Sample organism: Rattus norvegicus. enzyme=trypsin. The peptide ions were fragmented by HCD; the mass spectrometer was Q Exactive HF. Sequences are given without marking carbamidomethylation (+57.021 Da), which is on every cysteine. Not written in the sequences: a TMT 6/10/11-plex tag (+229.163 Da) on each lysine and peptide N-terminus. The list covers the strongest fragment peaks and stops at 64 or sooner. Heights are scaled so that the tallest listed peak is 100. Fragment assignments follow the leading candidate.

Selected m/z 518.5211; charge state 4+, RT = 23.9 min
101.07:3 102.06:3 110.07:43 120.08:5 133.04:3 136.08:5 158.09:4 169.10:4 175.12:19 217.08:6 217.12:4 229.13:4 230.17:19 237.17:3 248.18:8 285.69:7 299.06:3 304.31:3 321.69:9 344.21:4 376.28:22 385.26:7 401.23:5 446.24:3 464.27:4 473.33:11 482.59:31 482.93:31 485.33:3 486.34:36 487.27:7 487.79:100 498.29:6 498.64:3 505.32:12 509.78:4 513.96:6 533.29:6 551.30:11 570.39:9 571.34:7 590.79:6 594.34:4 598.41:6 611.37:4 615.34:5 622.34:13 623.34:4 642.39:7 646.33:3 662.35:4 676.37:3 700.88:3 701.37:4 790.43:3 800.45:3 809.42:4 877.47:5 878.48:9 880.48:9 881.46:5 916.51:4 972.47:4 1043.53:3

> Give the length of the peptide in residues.
It contains 17 residues.

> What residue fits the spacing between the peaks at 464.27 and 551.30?
The gap comes to 87.03. The residue that fits is serine (S), residue mass 87.03.

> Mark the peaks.
102.06 E immonium; 110.07 H immonium; 120.08 F immonium; 136.08 Y immonium; 158.09 y1-NH3; 175.12 y1; 230.17 tag ion; 385.26 y3; 464.27 b2; 533.29 b3-H2O; 551.30 b3; 590.79 y10^2; 594.34 a4; 615.34 y5; 622.34 b4; 701.37 b5-H2O; 790.43 b6; 809.42 y7; 972.47 y8; 1043.53 y9

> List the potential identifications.
* SFSAPATHAYGHETPLR [99%]

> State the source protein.
Tensin 1 (Tns1, A0A8I6A656), residues 1227 to 1243; the same sequence is also encoded elsewhere (other genes: 1).